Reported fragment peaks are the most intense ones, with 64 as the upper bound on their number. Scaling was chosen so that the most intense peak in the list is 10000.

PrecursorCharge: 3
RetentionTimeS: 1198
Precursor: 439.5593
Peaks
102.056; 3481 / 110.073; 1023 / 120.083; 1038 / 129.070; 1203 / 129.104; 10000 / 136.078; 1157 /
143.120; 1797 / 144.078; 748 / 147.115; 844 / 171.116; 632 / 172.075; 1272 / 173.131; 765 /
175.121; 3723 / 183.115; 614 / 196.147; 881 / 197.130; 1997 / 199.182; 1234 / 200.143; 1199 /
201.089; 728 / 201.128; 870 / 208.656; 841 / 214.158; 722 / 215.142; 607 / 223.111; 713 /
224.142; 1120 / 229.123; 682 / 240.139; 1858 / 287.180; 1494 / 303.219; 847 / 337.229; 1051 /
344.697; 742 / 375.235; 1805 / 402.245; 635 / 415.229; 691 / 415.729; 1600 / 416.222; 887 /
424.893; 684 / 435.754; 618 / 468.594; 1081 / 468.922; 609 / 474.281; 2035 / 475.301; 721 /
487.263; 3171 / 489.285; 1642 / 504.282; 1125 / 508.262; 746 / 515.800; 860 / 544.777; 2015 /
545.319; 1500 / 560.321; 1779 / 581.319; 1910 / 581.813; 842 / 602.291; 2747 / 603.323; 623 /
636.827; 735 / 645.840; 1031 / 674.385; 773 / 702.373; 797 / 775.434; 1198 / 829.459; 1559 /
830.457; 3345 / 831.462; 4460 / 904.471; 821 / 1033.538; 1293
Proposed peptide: LDDGIDDERLR (high)
Elemental formula: C53H89N17O22
Explained intensity: 21%
Order not shown by the fragments: G4-D6, E8-L10
Fragment matches: 175.121 -> y1 +R; 287.180 -> y4^2+ +ERL; 344.697 -> y5^2+ +D; 487.263 -> y8^2+ +GID; 544.777 -> y9^2+ +D; 602.291 -> y10^2+ +D; 229.123 -> b2 +LD; 201.128 -> a2; 102.056 -> Imm-E

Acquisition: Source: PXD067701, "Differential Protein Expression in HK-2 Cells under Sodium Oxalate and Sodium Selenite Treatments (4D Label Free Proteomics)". Sample: Homo sapiens. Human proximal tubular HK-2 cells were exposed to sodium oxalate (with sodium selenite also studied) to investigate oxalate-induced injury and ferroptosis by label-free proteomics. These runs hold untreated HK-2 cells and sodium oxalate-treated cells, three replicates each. Peptides were produced with trypsin as the protease. Fragmentation by HCD; spectra measured on Q Exactive.